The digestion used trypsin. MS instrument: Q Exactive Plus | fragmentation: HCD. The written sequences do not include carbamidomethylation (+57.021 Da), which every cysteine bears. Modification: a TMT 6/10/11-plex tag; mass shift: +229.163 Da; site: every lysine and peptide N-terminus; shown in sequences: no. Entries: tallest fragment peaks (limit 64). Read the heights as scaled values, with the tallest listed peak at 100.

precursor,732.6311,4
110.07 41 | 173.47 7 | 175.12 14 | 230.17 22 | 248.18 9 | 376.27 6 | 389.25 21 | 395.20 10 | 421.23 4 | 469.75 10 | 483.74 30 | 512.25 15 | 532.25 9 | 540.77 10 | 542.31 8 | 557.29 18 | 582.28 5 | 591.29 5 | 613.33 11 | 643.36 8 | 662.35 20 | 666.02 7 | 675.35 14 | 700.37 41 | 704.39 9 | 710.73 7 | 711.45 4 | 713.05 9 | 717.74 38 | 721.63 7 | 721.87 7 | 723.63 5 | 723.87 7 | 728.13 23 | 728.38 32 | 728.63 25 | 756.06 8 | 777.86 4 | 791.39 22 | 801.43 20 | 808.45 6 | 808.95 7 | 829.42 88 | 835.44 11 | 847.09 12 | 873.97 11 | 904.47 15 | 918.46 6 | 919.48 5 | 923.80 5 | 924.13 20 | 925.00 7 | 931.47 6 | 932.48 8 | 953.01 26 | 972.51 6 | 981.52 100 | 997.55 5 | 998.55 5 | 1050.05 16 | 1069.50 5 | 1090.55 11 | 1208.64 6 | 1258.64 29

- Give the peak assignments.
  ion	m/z
y1 +R	175.12
y3 +LT	389.25
y6 +GTD	662.35
y7 +E	791.39
y8 +L	904.47
y9 +W	1090.55
y11 +PA	1258.64
y12^2+ +K	808.45
y13^2+ +M	873.97
y15^2+ +GT	953.01
y16^2+ +G	981.52
y17^2+ +H	1050.05
b4	542.31
b5 +T	643.36
b7 +GE	829.42
b8^2+ +H	483.74
b9^2+ +G	512.25
b10^2+ +G	540.77
b11^2+ +T	591.29
b13^2+ +MK	835.44
b13^3+	557.29
b15^2+ +PA	919.48
b15^3+	613.33
b16^3+ +W	675.35
b17^3+ +L	713.05
b18^3+ +E	756.06
b21^3+ +GTD	847.09
b23^3+ +LT	918.46
y16-18^2+	972.51
b11-18^2+	582.28
a7	801.43
prec-18^4+	728.13
prec-17^4+	728.38
Imm-H	110.07
intact tag	230.17
prec-17^4+ isotope	728.63
y12^2+ isotope	808.95

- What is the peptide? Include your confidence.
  {"GPASTGEHGGTMKPAWLEGTDLTR": 0.98}